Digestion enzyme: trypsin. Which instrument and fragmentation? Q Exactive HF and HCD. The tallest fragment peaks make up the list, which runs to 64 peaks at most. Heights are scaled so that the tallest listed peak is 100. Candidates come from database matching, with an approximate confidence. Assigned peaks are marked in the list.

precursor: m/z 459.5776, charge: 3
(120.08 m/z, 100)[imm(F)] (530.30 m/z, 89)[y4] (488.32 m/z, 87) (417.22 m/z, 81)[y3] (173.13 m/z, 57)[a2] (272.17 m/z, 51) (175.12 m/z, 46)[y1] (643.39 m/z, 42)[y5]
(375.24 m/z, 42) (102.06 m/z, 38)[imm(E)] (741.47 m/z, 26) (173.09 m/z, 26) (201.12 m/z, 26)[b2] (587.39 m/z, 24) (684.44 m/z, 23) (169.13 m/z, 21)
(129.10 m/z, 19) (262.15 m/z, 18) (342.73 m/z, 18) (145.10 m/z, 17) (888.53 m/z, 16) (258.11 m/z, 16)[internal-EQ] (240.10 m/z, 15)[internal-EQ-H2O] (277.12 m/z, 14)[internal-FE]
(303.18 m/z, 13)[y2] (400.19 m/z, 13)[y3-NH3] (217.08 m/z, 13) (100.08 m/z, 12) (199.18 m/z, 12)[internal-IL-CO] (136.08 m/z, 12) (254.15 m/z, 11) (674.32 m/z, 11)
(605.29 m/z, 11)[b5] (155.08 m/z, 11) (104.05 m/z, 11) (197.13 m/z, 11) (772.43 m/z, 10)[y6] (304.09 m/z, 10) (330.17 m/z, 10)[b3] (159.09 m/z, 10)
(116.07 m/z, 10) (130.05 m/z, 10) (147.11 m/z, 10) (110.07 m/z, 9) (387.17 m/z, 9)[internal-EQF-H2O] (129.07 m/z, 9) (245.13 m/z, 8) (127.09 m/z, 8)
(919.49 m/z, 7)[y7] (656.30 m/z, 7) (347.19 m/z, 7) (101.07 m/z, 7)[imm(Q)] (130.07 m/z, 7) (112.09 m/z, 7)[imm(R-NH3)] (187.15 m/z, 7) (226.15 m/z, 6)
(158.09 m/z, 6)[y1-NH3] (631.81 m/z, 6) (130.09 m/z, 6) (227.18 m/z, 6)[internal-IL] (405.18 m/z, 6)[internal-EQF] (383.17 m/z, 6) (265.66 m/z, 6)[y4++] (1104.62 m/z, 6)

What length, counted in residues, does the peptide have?
A total of 11 residues.

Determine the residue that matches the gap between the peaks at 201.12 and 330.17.
The step is 129.05; glutamate (E) has residue mass 129.04 and matches it.

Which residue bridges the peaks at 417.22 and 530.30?
A gap of 113.08 fits leucine or isoleucine (L/I), residue mass 113.08.

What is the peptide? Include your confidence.
SLEQFEILNQR (almost certain)
Apparently also in the isolation window: ATVSEFGPVLLSR [z=3] - 173.09 -> b2 | 262.15 -> y2 | 375.24 -> y3 | 488.32 -> y4 | 587.39 -> y5 | 684.44 -> y6 | 741.47 -> y7 | 888.53 -> y8